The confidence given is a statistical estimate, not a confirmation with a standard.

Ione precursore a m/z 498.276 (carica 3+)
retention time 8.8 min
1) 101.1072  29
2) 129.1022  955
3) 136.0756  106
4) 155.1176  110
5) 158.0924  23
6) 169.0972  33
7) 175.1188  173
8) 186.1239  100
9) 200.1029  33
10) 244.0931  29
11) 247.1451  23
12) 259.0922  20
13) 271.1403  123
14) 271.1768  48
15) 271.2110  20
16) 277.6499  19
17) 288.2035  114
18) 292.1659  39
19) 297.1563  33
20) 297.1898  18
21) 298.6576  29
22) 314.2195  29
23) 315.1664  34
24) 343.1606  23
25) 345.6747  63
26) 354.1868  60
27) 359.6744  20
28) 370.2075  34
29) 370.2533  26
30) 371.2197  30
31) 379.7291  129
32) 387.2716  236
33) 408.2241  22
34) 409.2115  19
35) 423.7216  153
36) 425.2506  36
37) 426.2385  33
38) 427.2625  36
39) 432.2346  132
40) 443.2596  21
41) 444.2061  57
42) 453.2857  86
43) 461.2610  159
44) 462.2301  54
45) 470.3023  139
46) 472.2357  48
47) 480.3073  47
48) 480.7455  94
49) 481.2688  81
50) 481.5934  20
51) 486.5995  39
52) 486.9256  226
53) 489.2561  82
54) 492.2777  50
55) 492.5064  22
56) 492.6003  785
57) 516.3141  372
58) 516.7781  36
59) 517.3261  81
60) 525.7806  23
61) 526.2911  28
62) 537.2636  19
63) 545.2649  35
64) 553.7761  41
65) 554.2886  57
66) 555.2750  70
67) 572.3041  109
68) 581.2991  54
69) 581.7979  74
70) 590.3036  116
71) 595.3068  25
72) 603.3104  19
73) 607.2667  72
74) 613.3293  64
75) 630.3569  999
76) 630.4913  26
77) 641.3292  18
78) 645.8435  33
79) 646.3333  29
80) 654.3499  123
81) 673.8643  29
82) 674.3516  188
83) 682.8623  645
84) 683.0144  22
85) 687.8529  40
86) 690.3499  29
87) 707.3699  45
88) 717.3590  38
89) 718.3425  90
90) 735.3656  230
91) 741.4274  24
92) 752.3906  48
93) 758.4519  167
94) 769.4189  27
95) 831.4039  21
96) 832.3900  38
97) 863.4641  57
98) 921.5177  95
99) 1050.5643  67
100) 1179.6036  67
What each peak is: y1 +R (175.1188), y2 +L (288.2035), y3 +V (387.2716), y4 +E (516.3141), y5 +N (630.3569), y6 +K (758.4519), y6^2 (379.7291), y7 +Y (921.5177), y7^2 (461.2610), y8 +E (1050.5643), y8^2 (525.7806), y9 +E (1179.6036), y9^2 (590.3036), y10^2 +K (654.3499), y11^2 +G (682.8623), b2 +KG (186.1239), b3 +K (314.2195), b4 +E (443.2596), b5 +E (572.3041), b6 +Y (735.3656), b7 +K (863.4641), b7^2 (432.2346), b8^2 +N (489.2561), b9^2 +E (553.7761), b10^2 +V (603.3104), y1-17 (158.0924), y2-17 (271.1768), y5-17 (613.3293), y6-17 (741.4274), y6-17^2 (371.2197), y8-18^2 (516.7781), y9-18^2 (581.2991), y10-17^2 (645.8435), y11-17^2 (674.3516), b2-17 (169.0972), b3-17 (297.1898), b4-18 (425.2506), b4-17 (426.2385), b5-18 (554.2886), b5-17 (555.2750), b5-18^2 (277.6499), b6-18 (717.3590), b6-17 (718.3425), b6-17^2 (359.6744), b7-17^2 (423.7216), b8-17^2 (480.7455), b9-17^2 (545.2649), a1 (101.1072), a6 (707.3699), precursor-17^3 (492.6003), internal NE (244.0931), internal EE (259.0922), internal YK (292.1659), internal GKE-18 (297.1563), internal GKE (315.1664), internal NEV (343.1606), internal GKEE (444.2061), immonium Y (136.0756), y9-18^2 isotope (581.7979)
Interpretation: KGKEEYKNEVLR [secure]
Molecular formula: C65H109N19O21 | Matched intensity: 70% | Bond coverage: 11 of 11 | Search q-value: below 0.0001 | Source protein: Glycosyl transferase group 1 (Amuc_0442, B2UNG8) | Taxon: Akkermansia muciniphila | Neutral mass: 1491.806 Da | Residues whose order the peaks leave open: none

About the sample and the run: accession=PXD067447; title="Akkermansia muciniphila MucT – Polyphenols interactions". The sample material stems from Akkermansia muciniphila ATCC BAA-835. Experimental condition: strain: MucT (ATCC BAA-835); material: cells; medium: basal medium; treatment: vehicle control; time: 21 h. Cleavage enzyme: trypsin. The peptide ions were fragmented by HCD; the mass spectrometer was Orbitrap Exploris 480.